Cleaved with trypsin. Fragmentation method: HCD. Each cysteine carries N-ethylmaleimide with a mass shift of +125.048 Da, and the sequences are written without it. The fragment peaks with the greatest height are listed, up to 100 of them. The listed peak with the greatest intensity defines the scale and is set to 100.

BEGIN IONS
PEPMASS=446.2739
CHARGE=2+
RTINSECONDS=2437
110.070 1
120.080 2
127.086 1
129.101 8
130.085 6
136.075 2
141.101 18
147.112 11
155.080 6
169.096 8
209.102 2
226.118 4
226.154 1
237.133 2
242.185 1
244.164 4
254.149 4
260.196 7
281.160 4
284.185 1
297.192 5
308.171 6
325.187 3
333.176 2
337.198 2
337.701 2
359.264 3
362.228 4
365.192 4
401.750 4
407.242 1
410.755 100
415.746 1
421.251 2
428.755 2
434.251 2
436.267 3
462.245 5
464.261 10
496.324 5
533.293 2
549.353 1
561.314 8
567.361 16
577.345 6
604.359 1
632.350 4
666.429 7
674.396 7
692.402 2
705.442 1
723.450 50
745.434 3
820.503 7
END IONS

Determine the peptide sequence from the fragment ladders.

Converting the precursor at m/z 446.2739 (2+) to neutral mass gives 890.533 Da.

Starting from water plus a proton (19.018), the y series reads from the C-terminus:
y1 147.112: +128.094 = K
y2 260.196: +113.084 = L/I
y3 359.264: +99.068 = V
y4 496.324: +137.060 = H
y5 567.361: +71.037 = A
y6 666.429: +99.068 = V
y7 723.450: +57.021 = G
y8 820.503: +97.053 = P
What remains between the final y ion and the whole peptide (MH+)? 71.04 = A

b series, N-terminal residue first, counted from a proton (1.007):
b2 169.096: +168.089 = a gap that could be A + P
b3 226.118: +57.022 = G
b4 325.187: +99.069 = V
b ion 632.350: +307.163 = a gap of unknown composition
b ion 745.434: +113.084 = L/I
Step from the last b ion to MH+ less water: 128.10 = K

For the matched peptide, APGVAHVLK, the calculated mass is 890.534 Da. The steps do not tell L from I, so the letters chosen there are not shown by the ladders.

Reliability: very strong
Interpreted peaks: 410.76 (y8++), 723.45 (y7), 141.10 (a2), 567.36 (y5), 147.11 (y1), 129.10 (y1-H2O), 169.10 (b2), 561.31 (internal PGVAHV), 820.50 (y8), 666.43 (y6), 260.20 (y2), 130.09 (y1-NH3), 308.17 (internal VAH), 155.08 (internal PG), 462.25 (internal PGVAH), 496.32 (y4), 297.19 (a4), 254.15 (internal PGV), 226.12 (b3), 362.23 (y7++), 365.19 (internal GVAH), 632.35 (b7), 325.19 (b4), 359.26 (y3), 745.43 (b8), 237.13 (internal HV), 209.10 (internal AH), 110.07 (immonium H), 127.09 (internal PG-CO), 407.24 (internal VAHV), 242.19 (y2-H2O), 284.19 (y5++), 604.36 (a7)